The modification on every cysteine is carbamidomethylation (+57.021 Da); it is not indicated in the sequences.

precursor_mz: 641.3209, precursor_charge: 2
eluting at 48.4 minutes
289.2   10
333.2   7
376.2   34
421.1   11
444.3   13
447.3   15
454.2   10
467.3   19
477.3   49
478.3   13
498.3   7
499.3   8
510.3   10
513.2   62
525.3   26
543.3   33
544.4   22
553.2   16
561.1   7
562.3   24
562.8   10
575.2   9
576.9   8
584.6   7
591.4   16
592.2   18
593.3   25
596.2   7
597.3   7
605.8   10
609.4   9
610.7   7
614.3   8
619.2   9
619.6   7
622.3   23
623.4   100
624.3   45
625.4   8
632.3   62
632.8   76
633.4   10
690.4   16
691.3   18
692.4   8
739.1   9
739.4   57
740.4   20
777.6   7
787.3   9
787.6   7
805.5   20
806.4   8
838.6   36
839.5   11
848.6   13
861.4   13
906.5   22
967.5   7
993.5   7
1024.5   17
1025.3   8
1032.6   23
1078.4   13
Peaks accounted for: 289.2 is y2 +NR | 376.2 is y3 +S | 477.3 is y4 +T | 739.4 is y6 +VY | 838.6 is y7 +V | 967.5 is y8 +E | 1024.5 is y9 +G | 513.2 is y9++ | 562.3 is y10++ +V | 605.8 is y11++ +S | 444.3 is b5 | 543.3 is b6 +V | 805.5 is b8 +VY | 906.5 is b9 +T | 993.5 is b10 +S | 622.3 is y5-H2O | 525.3 is b6-H2O | 787.3 is b8-H2O | 777.6 is a8 | 632.8 is precursor-H2O++ | 478.3 is y4 isotope | 740.4 is y6 isotope | 806.4 is b8 isotope | 839.5 is y7 isotope | 1025.3 is y9 isotope
Best hit: ASVGEVVYTSNR
P(correct): 99%
Lower-ranked matches: none in contention
Chemical formula: C54H88N16O20
Monoisotopic mass: 1280.6361 Da
Intensity explained: 49%
Backbone bonds with an ion: 9 of 11
Taxon: Prymnesium parvum
Neutral mass: 1280.627 Da

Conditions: The analysed material came from Prymnesium parvum. The sample: strain: 12B1; material: lyophilized cell pellet; extract: tryptic peptides (urea/SDS lysate). Proteolysis: trypsin. Setup: Orbitrap Fusion, CID. Low-resolution MS/MS; allow 0.5 m/z on fragment masses.